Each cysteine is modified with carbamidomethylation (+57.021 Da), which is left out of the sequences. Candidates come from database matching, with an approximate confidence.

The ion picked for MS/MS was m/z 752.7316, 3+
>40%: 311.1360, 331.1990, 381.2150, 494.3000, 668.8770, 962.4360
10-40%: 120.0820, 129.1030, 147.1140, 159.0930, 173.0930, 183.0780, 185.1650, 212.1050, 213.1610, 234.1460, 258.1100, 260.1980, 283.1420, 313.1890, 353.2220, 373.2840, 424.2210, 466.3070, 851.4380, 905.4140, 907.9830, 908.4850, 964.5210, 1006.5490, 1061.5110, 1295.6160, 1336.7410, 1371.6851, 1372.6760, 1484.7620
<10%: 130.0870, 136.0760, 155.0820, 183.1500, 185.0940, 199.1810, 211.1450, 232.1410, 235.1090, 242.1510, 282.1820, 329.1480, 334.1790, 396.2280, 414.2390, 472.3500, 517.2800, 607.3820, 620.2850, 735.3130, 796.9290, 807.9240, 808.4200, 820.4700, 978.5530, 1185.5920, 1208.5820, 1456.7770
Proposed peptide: EAGALLSYDPNLREPLWPSK
Match confidence: 0.99
PTMs: none | Calculated monoisotopic mass: 2255.1586 Da | Mass error: +6.3 ppm | Cleavages seen: 10 of 19 | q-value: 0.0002 | From protein: Probable fructokinase-1 (At2g31390, Q9SID0) | Precursor neutral mass: 2255.173 Da | Order taken from the database: E1-G3, Y8-D9, P10-L16
What each peak is: y1 (147.1140), y2 (234.1460), y3 (331.1990), y4 (517.2800), y11 (1336.7410), y11++ (668.8770), y13++ (807.9240), y14++ (851.4380), y15++ (907.9830), y16++ (964.5210), b3 (258.1100), b4 (329.1480), y1-H2O (129.1030), y1-NH3 (130.0870), y3-H2O (313.1890), b2-H2O (183.0780), b4-H2O (311.1360), b5-H2O (424.2210), a2 (173.0930), internal-GAL (242.1510), imm. Y (136.0760), imm. W (159.0930), y13++ M+1 (808.4200), y15++ M+1 (908.4850)

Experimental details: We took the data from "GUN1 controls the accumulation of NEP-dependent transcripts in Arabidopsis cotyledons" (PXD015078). The sample was taken from Arabidopsis thaliana. Sample conditions: strain: Col-0; genotype: wild type; material: seedlings (cotyledons); treatment: lincomycin; time: 6 days after sowing; extract: soluble protein fraction. Cleaved with trypsin. MS instrument: Q Exactive.